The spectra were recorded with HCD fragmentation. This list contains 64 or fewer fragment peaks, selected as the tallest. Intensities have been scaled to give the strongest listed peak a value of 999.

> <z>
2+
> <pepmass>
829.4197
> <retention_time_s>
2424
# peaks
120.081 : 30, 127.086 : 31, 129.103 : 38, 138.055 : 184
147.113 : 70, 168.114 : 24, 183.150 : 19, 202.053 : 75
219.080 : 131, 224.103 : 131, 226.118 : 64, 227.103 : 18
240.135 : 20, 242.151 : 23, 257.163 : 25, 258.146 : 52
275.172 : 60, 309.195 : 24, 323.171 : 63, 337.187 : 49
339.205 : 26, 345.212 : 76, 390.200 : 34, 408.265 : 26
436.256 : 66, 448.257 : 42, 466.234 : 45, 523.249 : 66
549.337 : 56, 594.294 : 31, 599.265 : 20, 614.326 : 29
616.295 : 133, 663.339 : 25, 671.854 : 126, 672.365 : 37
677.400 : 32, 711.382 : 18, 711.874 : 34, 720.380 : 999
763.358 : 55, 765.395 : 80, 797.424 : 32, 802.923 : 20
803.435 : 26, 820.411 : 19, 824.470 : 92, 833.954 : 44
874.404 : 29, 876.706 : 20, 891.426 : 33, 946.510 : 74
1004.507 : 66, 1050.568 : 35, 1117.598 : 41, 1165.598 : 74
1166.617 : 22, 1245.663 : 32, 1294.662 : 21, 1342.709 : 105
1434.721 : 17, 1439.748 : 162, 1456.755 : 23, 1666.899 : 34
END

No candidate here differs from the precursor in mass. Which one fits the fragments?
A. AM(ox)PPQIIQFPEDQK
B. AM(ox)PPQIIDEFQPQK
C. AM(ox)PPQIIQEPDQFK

Option A.

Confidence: 0.99
Matched peaks: {"120.081": "imm(F)", "129.103": "y1-H2O", "147.113": "y1", "219.080": "b2", "226.118": "internal PQ", "227.103": "internal PE", "242.151": "internal QI", "257.163": "y2-H2O", "258.146": "y2-NH3", "275.172": "y2", "323.171": "internal PPQ", "339.205": "internal PQI", "390.200": "y3", "436.256": "internal PPQI", "549.337": "internal PPQII", "599.265": "y5-NH3", "614.326": "y10-H2O²⁺", "616.295": "y5", "663.339": "y11-NH3²⁺", "671.854": "y11²⁺", "677.400": "internal PPQIIQ", "711.382": "y12-H2O²⁺", "711.874": "y12-NH3²⁺", "720.380": "y12²⁺", "763.358": "y6", "820.411": "precursor-H2O²⁺", "874.404": "y7-NH3", "891.426": "y7", "1004.507": "y8", "1117.598": "y9", "1245.663": "y10", "1342.709": "y11", "1439.748": "y12"}